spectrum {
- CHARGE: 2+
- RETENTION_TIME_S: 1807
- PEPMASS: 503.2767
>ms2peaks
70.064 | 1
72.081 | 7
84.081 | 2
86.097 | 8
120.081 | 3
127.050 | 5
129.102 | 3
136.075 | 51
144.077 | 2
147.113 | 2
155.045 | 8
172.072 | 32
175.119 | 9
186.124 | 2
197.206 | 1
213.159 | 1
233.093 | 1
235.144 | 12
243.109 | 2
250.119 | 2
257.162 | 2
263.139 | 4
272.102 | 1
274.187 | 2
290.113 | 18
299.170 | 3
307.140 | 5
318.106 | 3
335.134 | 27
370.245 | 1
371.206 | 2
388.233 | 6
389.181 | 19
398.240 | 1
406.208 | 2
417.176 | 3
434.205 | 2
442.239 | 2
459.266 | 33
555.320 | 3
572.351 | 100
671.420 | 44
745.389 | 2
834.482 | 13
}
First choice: GNYVLANVR
Certainty: 99%
Molecular formula: C44H72N14O13 | Calculated monoisotopic mass: 1004.5403 Da | Matched intensity: 85% | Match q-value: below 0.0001 | Organism: Sordaria macrospora | Observed mass: 1004.539 Da
Fragment ions:
m/z 572.35: y5
m/z 136.08: Imm-Y
m/z 671.42: y6
m/z 459.27: y4
m/z 172.07: b2
m/z 335.13: b3
m/z 834.48: y7
m/z 235.14: YV-CO internal
m/z 175.12: y1
m/z 155.05: b2-NH3
m/z 86.10: Imm-L/I
m/z 72.08: Imm-V
m/z 388.23: y3
m/z 307.14: a3
m/z 263.14: YV internal
m/z 318.11: b3-NH3
m/z 299.17: LAN internal
m/z 555.32: y5-NH3
m/z 417.18: b4-NH3
m/z 257.16: y2-NH3
m/z 274.19: y2
m/z 406.21: a4
m/z 434.21: b4
m/z 442.24: y4-NH3
m/z 371.21: y3-NH3
m/z 144.08: a2
m/z 213.16: VL internal
m/z 398.24: VLAN internal

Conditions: Derived from Sordaria macrospora. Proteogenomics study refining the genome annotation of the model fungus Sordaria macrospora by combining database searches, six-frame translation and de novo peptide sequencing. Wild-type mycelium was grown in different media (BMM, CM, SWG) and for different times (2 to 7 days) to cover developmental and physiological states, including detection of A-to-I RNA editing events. The sample: strain: R19027 (wild type); genotype: wild type; genome: PRJNA391581; material: mycelium; time: 7 days; medium: BMM liquid medium; method: trypsin digestion, pH 8. Cleavage enzyme: trypsin.